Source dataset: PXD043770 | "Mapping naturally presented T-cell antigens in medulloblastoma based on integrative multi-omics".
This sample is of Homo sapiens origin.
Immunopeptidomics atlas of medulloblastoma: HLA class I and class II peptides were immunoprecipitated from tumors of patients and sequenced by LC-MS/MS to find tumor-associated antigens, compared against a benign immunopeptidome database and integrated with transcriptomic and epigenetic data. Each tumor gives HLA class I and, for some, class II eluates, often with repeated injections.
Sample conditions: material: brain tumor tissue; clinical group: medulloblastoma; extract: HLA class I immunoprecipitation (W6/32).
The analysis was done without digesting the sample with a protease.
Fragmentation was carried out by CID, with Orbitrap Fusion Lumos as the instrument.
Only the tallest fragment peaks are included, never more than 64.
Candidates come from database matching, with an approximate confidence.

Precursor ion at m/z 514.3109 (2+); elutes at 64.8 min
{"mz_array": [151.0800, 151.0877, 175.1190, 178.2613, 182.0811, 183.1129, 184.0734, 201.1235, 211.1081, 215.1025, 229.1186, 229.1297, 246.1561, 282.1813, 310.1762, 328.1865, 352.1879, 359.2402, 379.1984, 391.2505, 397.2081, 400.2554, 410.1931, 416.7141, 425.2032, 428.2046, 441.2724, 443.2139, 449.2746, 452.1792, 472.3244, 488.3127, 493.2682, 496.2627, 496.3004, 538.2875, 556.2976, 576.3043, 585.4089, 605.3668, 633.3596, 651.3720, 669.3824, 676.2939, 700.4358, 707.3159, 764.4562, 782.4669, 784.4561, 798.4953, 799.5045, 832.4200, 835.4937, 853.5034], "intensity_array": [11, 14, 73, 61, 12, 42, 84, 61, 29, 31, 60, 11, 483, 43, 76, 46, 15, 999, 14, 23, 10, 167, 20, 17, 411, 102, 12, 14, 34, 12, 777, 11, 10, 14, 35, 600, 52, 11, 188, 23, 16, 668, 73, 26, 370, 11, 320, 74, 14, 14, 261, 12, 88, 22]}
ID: EVVDLLLAR - secure
Theoretical neutral mass: 1026.6073 Da
Precursor error: -0.1 ppm
Matched intensity: 90%
Cleavages seen: 7 of 8
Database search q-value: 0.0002
From protein: Ankyrin repeat and KH domain-containing protein 1 (ANKHD1, Q8IWZ3)
Position in protein: 1136-1144
Measured neutral mass: 1026.607 Da
Peaks accounted for:
175.1190	y(1)
201.1235	a(2)
211.1081	b(2)-H2O
215.1025	internal-VD
229.1186	b(2)
229.1297	y(2)-NH3
246.1561	y(2)
310.1762	b(3)-H2O
328.1865	b(3)
359.2402	y(3)
391.2505	y(7)-H2O(2+)
400.2554	y(7)(2+)
425.2032	b(4)-H2O
441.2724	y(8)-NH3(2+)
443.2139	b(4)
472.3244	y(4)
538.2875	b(5)-H2O
556.2976	b(5)
585.4089	y(5)
651.3720	b(6)-H2O
669.3824	b(6)
700.4358	y(6)
764.4562	b(7)-H2O
782.4669	b(7)
799.5045	y(7)
835.4937	b(8)-H2O
853.5034	b(8)